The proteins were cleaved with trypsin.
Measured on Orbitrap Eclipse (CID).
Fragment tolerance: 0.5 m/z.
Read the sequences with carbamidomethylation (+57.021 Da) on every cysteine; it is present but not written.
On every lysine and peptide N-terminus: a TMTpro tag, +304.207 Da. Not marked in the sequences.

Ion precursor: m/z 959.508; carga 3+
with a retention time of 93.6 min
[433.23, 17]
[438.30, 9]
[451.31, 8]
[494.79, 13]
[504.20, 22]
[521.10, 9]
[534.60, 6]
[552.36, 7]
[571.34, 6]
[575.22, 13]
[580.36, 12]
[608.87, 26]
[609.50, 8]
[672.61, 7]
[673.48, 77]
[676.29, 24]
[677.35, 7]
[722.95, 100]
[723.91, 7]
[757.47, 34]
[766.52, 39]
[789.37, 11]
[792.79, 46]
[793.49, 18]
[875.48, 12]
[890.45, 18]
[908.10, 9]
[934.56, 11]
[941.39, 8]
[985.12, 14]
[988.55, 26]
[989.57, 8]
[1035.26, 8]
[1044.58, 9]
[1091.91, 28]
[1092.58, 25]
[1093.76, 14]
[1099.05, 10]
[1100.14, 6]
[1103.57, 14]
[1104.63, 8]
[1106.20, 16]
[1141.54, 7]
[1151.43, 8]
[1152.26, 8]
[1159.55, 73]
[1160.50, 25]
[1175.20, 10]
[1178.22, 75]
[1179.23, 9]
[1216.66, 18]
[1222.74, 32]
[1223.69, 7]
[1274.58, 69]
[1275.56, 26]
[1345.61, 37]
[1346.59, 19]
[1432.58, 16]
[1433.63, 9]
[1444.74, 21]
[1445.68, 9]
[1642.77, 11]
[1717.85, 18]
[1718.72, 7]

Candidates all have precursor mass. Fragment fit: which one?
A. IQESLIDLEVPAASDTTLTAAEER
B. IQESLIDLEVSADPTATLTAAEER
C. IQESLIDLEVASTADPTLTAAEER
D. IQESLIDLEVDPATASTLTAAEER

Result: B, IQESLIDLEVSADPTATLTAAEER. How many b and y ions match? 15 for A, 19 for B, 15 for C and 14 for D.

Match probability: 0.99
Peak identities: 722.95 b10(2+), 673.48 y13(2+), 1178.22 b20-18(2+), 1159.55 y11, 1274.58 y12, 792.79 b12-18(2+), 766.52 y15(2+), 1345.61 y13, 1222.74 b21(2+), 988.55 b6, 608.87 b8(2+), 1275.56 y12 M+1, 1160.50 y11 M+1, 676.29 y6, 504.20 y4, 1444.74 b10, 1346.59 y13 M+1, 1216.66 b8, 890.45 y8, 1717.85 b13, 433.23 y3, 1432.58 y14, 1103.57 b7, 985.12 b16-18(2+), 494.79 b6(2+), 575.22 y5, 875.48 b5, 580.36 y11(2+), 1642.77 y16-18, 789.37 y7, 1433.63 y14 M+1, 438.30 b5(2+), 1445.68 b10 M+1, 908.10 b14(2+), 1044.58 b17(2+) or y10-18, 1104.63 b7 M+1, 1151.43 b19(2+), 989.57 b6 M+1, 1718.72 b13 M+1, 552.36 b7(2+), 677.35 y6 M+1, 1141.54 y11-18